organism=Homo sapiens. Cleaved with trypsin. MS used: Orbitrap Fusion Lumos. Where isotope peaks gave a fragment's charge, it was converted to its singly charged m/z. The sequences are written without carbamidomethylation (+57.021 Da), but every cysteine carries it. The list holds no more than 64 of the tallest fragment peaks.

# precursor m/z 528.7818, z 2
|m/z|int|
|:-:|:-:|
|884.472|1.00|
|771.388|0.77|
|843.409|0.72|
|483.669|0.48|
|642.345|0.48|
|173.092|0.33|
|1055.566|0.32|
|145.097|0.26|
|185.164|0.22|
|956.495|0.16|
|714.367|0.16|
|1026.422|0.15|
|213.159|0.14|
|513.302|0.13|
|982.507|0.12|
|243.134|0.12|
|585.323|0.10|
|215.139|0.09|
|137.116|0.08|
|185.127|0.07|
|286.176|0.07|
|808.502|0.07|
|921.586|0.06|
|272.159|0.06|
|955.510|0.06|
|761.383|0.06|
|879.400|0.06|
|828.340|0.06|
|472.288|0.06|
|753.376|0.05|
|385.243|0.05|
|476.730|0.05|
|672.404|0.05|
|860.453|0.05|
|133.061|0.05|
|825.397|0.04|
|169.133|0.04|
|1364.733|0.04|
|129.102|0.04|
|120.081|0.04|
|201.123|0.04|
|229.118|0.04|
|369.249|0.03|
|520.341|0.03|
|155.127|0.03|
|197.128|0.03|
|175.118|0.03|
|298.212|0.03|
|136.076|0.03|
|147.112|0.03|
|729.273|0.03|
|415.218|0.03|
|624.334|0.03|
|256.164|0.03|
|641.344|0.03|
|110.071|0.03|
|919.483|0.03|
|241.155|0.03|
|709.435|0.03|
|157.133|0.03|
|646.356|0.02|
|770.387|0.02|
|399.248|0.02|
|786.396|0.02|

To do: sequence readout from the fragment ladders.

Precursor (2+) at m/z 528.7818: neutral mass 1055.549 Da.

From the C-terminus, the y series, with water plus one proton (19.018) as its origin:
y1 185.127: +166.109 = R(+10.01)
y2 272.159: +87.032 = S
y3 385.243: +113.084 = L/I
y4 513.302: +128.059 = Q
y5 642.345: +129.043 = E
y6 771.388: +129.043 = E
y7 884.472: +113.084 = L/I
y8 955.510: +71.038 = A
The last y ion falls 101.05 short of MH+, which corresponds to T

b ladder, read from the N-terminal end, beginning with a proton (1.007):
b2 173.092: +172.085 = a gap that fits A + T (order open)
b3 286.176: +113.084 = L/I
b4 415.218: +129.042 = E

Answer: the peptide is TALEEQLSR(+10.01), with calculated mass 1055.549 Da. The masses do not tell L from I, so that choice is not read from the ladders.

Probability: 99%
Fragment ions: {"145.097": "a2", "173.092": "b2", "185.127": "y1", "201.123": "int LS", "215.139": "int LE-CO", "243.134": "int LE", "272.159": "y2", "286.176": "b3", "385.243": "y3", "415.218": "b4", "513.302": "y4", "624.334": "y5-H2O", "642.345": "y5", "753.376": "y6-H2O", "771.388": "y6", "884.472": "y7", "955.510": "y8"}